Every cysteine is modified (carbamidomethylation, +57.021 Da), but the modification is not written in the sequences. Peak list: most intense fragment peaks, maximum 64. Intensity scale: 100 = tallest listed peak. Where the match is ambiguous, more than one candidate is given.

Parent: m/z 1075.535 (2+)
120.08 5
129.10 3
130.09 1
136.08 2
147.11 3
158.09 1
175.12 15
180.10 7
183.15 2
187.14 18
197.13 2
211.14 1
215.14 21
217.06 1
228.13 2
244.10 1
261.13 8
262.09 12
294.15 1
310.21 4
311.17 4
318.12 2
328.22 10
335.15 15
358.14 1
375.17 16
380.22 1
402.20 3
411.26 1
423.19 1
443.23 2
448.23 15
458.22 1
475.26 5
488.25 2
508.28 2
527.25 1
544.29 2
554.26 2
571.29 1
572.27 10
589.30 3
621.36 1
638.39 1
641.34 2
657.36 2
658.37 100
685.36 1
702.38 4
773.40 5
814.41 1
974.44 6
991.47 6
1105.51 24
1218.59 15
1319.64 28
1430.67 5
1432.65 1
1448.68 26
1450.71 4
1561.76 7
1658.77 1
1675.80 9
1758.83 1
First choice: TLLM[Oxidation]NLETLNW[Dioxidation]DPILCR (90%)
Molecular formula: C93H152N24O30S2 | Theoretical neutral mass: 2149.0548 Da | Share of listed intensity explained: 89% | Backbone bonds with an ion: 14 of 16 | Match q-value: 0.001
Explained peaks:
y1 175.12
y2 335.15
y3 448.23
y5 658.37
y6 773.40
y7 991.47
y8 1105.51
y9 1218.59
y10 1319.64
y11 1448.68
y12 1561.76
y13 1675.80
b2 215.14
b3 328.22
b4 475.26
b5 589.30
b6 702.38
y1-NH3 158.09
y2-NH3 318.12
y4-NH3 544.29
y5-NH3 641.34
y7-NH3 974.44
y11-H2O 1430.67
y13-NH3 1658.77
y14-CH4SO 1758.83
b2-H2O 197.13
b3-H2O 310.21
b4-CH4SO 411.26
b5-H2O 571.29
b5-NH3 572.27
b6-CH4SO 638.39
b6-NH3 685.36
a2 187.14
int(PI-CO) 183.15
int(PI) 211.14
int(NL) 228.13
int(LM[Oxidation]) 261.13
int(M[Oxidation]N) 262.09
int(LM[Oxidation]N) 375.17
int(LLM[Oxidation]N) 488.25

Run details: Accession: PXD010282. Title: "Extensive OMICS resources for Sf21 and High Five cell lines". Species in the dataset: Spodoptera frugiperda and Trichoplusia ni. Sample details: strain: Sf21; material: cells; extract: tryptic peptides, high pH reversed-phase prefractionated; method: MaxQuant Andromeda peak list, HCD FTMS. Digested with trypsin. Fragments with a clear isotope pattern were recalculated as singly charged ions.